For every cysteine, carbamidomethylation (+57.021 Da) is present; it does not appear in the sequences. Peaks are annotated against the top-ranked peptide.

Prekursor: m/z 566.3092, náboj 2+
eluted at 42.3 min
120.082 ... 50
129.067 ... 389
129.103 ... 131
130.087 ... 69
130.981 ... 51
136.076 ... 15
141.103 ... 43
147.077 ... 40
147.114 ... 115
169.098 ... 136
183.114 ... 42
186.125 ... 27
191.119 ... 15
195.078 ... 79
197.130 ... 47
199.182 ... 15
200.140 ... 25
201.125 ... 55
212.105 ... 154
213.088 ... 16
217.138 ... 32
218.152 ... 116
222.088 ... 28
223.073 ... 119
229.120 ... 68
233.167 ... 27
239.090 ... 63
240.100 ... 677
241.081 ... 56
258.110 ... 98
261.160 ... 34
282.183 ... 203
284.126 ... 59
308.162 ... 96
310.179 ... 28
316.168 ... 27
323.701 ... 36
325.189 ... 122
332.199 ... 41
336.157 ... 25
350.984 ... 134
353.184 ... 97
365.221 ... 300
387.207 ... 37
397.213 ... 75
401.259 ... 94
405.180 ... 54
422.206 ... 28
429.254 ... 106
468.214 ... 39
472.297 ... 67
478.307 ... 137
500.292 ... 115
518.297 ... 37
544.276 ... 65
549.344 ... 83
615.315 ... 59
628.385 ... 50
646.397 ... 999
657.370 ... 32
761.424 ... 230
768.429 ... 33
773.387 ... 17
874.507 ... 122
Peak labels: y1+ 147.114, y2+ 218.152, y3+ 365.221, y4+ 478.307, y5+ 549.344, y6+ 646.397, y6++ 323.701, y7+ 761.424, y8+ 874.507, b2+ 258.110, y1-H2O+ 129.103, y1-NH3+ 130.087, y2-H2O+ 200.140, y2-NH3+ 201.125, b2-H2O+ 240.100, b2-NH3+ 241.081, b3-H2O+ 353.184, b4-H2O+ 468.214, int(PA-CO) 141.103, int(PA) 169.098, int(DP) 213.088, int(ID) 229.120, int(LF-CO) 233.167, int(LF) 261.160, int(PAL) 282.183, int(DPA) 284.126, int(ALF) 332.199, int(IDPA) 397.213, int(PALF) 429.254, int(PALFA) 500.292, F immonium 120.082
Plausible peptides:
  EQIDPALFAK (very strong, 99%)
Mods: none
Chemical formula: C52H82N12O16
Monoisotopic mass: 1130.5972 Da
Precursor mass error: +5.9 ppm
Matched intensity: 67%
Stretches of unproven order: E1-Q2

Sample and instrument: Organism: Homo sapiens. The digestion used trypsin. Note that fragmentation was by HCD.